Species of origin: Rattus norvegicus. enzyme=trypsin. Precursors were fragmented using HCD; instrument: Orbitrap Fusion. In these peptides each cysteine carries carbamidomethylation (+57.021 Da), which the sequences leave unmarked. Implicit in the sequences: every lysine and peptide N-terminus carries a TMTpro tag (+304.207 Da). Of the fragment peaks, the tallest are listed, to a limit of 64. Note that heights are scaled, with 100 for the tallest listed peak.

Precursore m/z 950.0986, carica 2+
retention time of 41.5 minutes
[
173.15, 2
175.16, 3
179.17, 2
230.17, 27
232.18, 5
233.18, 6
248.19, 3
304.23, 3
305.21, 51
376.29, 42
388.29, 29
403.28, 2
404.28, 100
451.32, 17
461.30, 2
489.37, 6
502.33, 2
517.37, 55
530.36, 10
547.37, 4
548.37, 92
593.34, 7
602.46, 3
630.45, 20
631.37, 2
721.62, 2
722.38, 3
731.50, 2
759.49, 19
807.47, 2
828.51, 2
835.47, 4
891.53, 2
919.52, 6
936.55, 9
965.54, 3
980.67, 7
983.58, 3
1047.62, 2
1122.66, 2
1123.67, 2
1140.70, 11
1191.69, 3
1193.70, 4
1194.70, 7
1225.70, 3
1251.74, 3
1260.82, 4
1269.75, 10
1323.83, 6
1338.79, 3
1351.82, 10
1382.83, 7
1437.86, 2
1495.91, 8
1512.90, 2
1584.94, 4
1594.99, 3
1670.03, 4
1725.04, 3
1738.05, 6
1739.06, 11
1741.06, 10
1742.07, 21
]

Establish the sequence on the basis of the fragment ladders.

From precursor m/z 950.0986 and charge 2+, the neutral mass comes to 1898.183 Da.

y ladder, read from the C-terminal end, beginning with water plus a proton (19.018):
y1 451.32: +432.30 = K(+304.21)
y2 548.37: +97.05 = P
y3 980.67: +432.30 = K(+304.21)
y4 1140.70: +160.03 = C(+57.02)
y5 1269.75: +129.05 = E
y6 1382.83: +113.08 = L/I
y7 1495.91: +113.08 = L/I
Step from the final y ion to the whole peptide (MH+): 403.28 = V with the terminal +304.21

For the b series, read from the N-terminus and start from a proton (1.007):
b1 404.28: +403.27 = V with the terminal +304.21
b2 517.37: +113.09 = L/I
b3 630.45: +113.08 = L/I
b4 759.49: +129.04 = E
b5 919.52: +160.03 = C(+57.02)
b6 1351.82: +432.30 = K(+304.21)
Last b -> MH+ - H2O (whole peptide): 529.36 = perhaps K(+304.21) + P (order unknown)

Record: peptide VIIECKPK, matched; mass 1898.184 Da, calculated. The masses do not tell L from I, so that choice is not read from the ladders.

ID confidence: secure
Fragment annotation: 305.21 -> whole tag | 376.29 -> a1 | 404.28 -> b1 | 451.32 -> y1 | 489.37 -> a2 | 517.37 -> b2 | 530.36 -> y2-18 | 548.37 -> y2 | 593.34 -> int(CK) | 602.46 -> a3 | 630.45 -> b3 | 722.38 -> int(ECK) | 731.50 -> a4 | 759.49 -> b4 | 835.47 -> int(IECK) | 891.53 -> a5 | 919.52 -> b5 | 980.67 -> y3 | 1123.67 -> y4-17 | 1140.70 -> y4 | 1251.74 -> y5-18 | 1269.75 -> y5 | 1323.83 -> a6 | 1351.82 -> b6 | 1382.83 -> y6 | 1495.91 -> y7